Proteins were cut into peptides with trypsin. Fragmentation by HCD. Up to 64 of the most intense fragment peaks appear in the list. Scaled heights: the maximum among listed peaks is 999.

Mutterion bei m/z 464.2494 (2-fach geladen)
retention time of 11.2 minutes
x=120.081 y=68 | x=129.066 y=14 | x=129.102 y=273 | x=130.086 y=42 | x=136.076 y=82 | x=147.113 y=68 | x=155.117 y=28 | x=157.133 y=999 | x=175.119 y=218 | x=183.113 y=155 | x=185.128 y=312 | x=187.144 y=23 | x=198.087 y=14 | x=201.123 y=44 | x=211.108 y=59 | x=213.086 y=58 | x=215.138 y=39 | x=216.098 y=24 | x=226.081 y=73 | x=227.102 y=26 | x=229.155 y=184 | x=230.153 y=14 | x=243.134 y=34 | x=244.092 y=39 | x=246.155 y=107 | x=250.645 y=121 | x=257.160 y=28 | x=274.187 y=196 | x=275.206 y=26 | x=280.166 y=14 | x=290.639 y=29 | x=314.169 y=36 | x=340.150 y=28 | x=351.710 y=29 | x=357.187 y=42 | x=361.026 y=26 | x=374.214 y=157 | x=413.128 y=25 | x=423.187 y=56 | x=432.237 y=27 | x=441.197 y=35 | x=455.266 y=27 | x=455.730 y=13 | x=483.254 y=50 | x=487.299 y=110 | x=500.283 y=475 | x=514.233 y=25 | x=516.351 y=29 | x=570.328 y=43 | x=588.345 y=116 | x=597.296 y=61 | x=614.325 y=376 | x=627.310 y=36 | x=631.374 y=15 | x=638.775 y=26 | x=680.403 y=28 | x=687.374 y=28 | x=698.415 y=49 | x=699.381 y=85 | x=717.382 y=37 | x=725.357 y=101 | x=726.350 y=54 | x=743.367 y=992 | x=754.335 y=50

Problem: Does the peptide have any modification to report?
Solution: None to report.

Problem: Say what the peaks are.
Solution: a2+ at 157.13, y1+ at 175.12, b2+ at 185.13, internal-IE-CO at 215.14, internal-EN-CO at 216.10, internal-EN-H2O at 226.08, internal-PE at 227.10, internal-IE at 243.13, internal-EN at 244.09, y4++ at 250.65, y2-NH3+ at 257.16, y2+ at 274.19, b3+ at 314.17, precursor-NH3++ at 455.73, y4-NH3+ at 483.25, y4+ at 500.28, y5-NH3+ at 597.30, y5+ at 614.33, y6-H2O+ at 725.36, y6+ at 743.37

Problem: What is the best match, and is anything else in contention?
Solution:
1) AIENPEVR (95%)

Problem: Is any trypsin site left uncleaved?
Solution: None present.

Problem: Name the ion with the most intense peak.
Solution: The signal at m/z 157.133 is annotated a2+: the first 2 residues (AI), charge 1+, minus CO.

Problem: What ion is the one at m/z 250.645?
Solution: That's y4++ at m/z 250.645, in other words the last 4 residues (PEVR), charge 2+.

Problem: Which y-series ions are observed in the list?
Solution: y1, y2, y4, y5 and y6.